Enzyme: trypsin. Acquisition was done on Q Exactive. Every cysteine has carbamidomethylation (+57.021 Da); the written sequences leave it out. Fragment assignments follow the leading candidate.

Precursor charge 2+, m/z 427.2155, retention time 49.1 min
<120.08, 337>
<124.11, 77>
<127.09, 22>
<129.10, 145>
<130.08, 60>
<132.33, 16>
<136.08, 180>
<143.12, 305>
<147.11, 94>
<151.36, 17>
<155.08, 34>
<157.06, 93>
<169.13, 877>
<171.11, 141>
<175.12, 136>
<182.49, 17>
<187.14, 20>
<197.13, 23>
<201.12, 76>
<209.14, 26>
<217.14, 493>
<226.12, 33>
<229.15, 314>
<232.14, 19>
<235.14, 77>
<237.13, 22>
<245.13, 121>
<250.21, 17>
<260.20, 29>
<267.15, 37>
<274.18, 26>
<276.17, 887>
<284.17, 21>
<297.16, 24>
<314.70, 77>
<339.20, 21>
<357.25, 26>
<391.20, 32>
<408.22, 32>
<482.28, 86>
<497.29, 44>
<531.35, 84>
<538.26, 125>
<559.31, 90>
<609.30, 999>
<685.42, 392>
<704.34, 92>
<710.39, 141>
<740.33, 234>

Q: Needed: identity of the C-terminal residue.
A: Arginine, R.

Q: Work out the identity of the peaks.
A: 175.12 [y1+ +R], 276.17 [y2+ +T], 391.20 [y3+ +D], 538.26 [y4+ +F], 609.30 [y5+ +A], 740.33 [y6+ +M], 245.13 [b2+ +LM], 217.14 [a2+], 120.08 [F immonium]

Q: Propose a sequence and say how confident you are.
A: LMAFDTR
P(correct): 99%

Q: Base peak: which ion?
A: The ion observed at m/z 609.30 is y5+. It represents the last 5 residues (AFDTR), charge 1+.

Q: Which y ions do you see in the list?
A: y1, y2, y3, y4, y5 and y6.

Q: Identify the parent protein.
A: Guanine nucleotide-binding protein subunit alpha-13 (Gna13, P27601), residues 122 to 128.